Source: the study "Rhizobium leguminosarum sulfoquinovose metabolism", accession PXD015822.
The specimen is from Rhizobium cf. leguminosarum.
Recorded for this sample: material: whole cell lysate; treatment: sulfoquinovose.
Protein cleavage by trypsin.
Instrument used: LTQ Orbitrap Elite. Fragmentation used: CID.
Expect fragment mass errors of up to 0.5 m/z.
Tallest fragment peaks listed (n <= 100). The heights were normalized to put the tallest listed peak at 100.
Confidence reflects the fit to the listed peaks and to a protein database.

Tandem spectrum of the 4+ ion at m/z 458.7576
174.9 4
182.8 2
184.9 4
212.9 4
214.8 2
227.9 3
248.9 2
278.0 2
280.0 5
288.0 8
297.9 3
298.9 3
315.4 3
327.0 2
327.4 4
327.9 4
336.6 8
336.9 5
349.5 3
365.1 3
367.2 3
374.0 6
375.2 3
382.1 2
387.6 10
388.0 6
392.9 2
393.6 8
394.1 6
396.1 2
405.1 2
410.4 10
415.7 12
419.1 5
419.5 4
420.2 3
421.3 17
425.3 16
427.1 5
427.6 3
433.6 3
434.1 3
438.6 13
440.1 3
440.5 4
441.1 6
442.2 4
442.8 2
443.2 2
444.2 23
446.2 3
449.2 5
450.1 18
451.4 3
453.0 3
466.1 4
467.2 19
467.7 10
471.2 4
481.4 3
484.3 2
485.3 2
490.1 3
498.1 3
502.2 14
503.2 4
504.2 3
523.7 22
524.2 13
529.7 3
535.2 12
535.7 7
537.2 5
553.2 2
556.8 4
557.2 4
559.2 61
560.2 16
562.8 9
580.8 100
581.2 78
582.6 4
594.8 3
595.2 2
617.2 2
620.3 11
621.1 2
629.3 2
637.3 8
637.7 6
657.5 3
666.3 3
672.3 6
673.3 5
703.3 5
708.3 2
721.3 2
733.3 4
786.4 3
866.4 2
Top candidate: RVNHPSEILNIGQQVK
Probability correct: 99%
Modified residues: none; Formula: C79H134N26O24; Mass error: -2.8 ppm; Explained intensity: 36%; Bonds covered: 5 of 15; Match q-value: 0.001; Observed mass: 1831.001 Da
Peak identities:
387.6,b10^3
393.6,y7^2
425.3,b11^3
467.2,b8^2
502.2,y4
503.2,y4 13C
523.7,b9^2
559.2,y5
560.2,y5 13C
580.8,b10^2
672.3,y6
786.4,y7